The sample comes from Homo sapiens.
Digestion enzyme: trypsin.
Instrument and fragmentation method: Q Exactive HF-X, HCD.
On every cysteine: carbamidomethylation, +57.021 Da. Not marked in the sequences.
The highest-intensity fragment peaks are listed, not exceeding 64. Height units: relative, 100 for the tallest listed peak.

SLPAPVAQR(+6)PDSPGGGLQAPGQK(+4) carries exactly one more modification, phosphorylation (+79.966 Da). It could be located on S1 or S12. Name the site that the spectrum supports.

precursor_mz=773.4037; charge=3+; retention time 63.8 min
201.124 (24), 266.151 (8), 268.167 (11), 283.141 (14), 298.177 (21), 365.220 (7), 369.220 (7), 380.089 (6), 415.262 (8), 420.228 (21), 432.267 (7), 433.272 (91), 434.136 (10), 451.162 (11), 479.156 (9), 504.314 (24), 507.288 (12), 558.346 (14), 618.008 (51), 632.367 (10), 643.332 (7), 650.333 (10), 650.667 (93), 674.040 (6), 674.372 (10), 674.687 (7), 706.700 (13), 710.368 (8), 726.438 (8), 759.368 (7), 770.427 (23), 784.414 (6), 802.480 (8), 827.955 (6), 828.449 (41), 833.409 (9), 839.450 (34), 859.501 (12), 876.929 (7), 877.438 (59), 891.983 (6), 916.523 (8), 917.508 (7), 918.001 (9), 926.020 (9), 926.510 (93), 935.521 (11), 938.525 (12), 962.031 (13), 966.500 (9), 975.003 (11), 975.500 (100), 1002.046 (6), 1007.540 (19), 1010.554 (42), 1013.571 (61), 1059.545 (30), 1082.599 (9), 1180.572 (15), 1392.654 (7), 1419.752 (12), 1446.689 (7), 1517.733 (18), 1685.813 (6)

The signal assigned to y17^2 at 877.438, y19^2 at 975.500 and y21^2 at 1059.545 is compatible with S12 and not with S1. Modified at S12: SLPAPVAQR(+6)PDS(ph)PGGGLQAPGQK(+4).

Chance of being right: 99%
What each peak is:
ion	m/z
b2	201.124
internal PAP	266.151
internal APV	268.167
internal PGQ	283.141
b3	298.177
internal PAPV	365.220
b4	369.220
internal PDS(ph)	380.089
y4-H2O	415.262
y4	433.272
y5	504.314
y11^2	507.288
internal PVAQR(+6)	558.346
y6	632.367
y21^3	706.700
y8	802.480
y17-H3PO4^2	828.449
y16-NH3^2	833.409
y9	859.501
y17^2	877.438
y10	916.523
y19-H3PO4^2	926.510
y20-H3PO4^2	962.031
y19-H2O^2	966.500
y19^2	975.500
y21-H3PO4^2	1010.554
y11	1013.571
y21^2	1059.545
y12-H3PO4	1082.599
y12	1180.572
y14	1392.654